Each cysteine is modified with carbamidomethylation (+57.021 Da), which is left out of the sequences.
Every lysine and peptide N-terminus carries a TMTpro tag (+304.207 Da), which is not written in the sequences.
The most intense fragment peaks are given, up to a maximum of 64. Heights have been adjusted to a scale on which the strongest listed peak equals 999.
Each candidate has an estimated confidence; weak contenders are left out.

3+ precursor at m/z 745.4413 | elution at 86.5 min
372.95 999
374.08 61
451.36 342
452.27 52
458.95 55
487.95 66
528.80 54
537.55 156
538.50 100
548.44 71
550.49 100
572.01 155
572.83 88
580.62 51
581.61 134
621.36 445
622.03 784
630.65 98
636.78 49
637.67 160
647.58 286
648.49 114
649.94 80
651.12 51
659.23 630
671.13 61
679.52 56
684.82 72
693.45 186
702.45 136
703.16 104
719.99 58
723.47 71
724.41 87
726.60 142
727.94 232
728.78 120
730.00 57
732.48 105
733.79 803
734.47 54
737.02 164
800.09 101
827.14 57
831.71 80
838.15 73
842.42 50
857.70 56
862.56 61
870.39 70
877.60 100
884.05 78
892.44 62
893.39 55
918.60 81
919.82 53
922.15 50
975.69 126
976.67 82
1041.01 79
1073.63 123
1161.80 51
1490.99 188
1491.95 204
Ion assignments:
  372.95 y4^2+
  659.23 b11^2+
  621.36 b10-H2O^2+
  451.36 y1
  647.58 y3
  1491.95 b13 isotope
  1490.99 b13
  693.45 b12-H2O^2+
  737.02 b13-H2O^2+
  537.55 b8^2+
  572.01 b9-H2O^2+
  726.60 y4-H2O
  702.45 b12^2+
  581.61 y9^2+
  975.69 y7
  1073.63 b8
  648.49 y3 isotope
  877.60 b6
  550.49 y2
  976.67 y7 isotope
  918.60 y6
  649.94 b11-H2O^2+
  831.71 y5
  679.52 y11^2+
  452.27 y1 isotope
  1161.80 y9
Assignment: AVSLDSPVSVGSSPPVK - 0.99
Theoretical neutral mass: 2233.2815 Da; Error: +9.2 ppm; Intensity explained: 54%; Taxon: Homo sapiens; Order not shown by the fragments: A1-S6, P7-V8, S9-V10

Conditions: The sample was prepared from Homo sapiens. The study maps protein targets of stereochemically defined, alkyne-tagged tryptoline acrylamide electrophiles (stereoprobes) in human cancer cells. It combines protein-directed and cysteine-directed activity-based protein profiling of compound-treated cells. Each run appears to combine several compound treatments in one multiplexed sample. Conditions of this sample: strain: Ramos; material: cells. Digestion: trypsin. Method used for fragmentation: CID. Fragment m/z values are accurate only to about 0.5.